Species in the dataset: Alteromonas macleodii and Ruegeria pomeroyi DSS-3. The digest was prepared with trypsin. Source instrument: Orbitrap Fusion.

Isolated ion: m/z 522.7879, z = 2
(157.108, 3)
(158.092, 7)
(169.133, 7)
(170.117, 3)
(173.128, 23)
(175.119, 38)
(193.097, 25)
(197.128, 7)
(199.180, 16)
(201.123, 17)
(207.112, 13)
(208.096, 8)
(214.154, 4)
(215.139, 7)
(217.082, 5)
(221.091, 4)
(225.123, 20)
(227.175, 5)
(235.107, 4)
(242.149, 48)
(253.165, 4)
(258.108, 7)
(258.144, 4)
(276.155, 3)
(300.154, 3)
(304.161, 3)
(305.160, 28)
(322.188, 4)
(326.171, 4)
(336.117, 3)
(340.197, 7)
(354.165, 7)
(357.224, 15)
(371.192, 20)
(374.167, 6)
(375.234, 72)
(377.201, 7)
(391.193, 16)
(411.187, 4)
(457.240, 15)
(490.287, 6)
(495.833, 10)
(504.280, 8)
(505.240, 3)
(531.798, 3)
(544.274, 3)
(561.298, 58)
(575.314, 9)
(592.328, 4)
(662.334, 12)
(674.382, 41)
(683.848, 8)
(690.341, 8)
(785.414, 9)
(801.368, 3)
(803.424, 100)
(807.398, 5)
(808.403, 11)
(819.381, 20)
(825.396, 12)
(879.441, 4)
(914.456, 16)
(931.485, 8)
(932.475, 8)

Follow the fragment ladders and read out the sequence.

Precursor (2+) at m/z 522.7879: neutral mass 1043.561 Da.

Here is the y series, read from the C-terminus and starting from water plus a proton (19.018):
y1 175.119: +156.101 = R
y2 304.161: +129.042 = E
y3 391.193: +87.032 = S
y4 504.280: +113.087 = L/I
y5 561.298: +57.018 = G
y6 674.382: +113.084 = L/I
y7 803.424: +129.042 = E
y8 931.485: +128.061 = Q
Between the last y ion and the whole peptide (MH+): 113.08 = L/I

b ions in order from the N-terminus, measured from a proton (1.007):
b2 242.149: +241.142 = possibly L/I + Q (order not shown)
b3 371.192: +129.043 = E

The matched peptide is LQEIGISER, calculated mass 1043.561 Da. The mass differences alone cannot distinguish L from I.

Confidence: 99%
Labelled peaks: 157.108 = y1-18, 158.092 = y1-17, 173.128 = int IS-28, 175.119 = y1, 201.123 = int IS, 214.154 = a2, 217.082 = int SE, 225.123 = b2-17, 242.149 = b2, 258.108 = int QE, 258.144 = int GIS, 300.154 = int EIG, 304.161 = y2, 354.165 = b3-17, 371.192 = b3, 374.167 = y3-17, 391.193 = y3, 457.240 = y8-18^2, 504.280 = y4, 544.274 = y5-17, 561.298 = y5, 674.382 = y6, 785.414 = y7-18, 803.424 = y7, 914.456 = y8-17, 931.485 = y8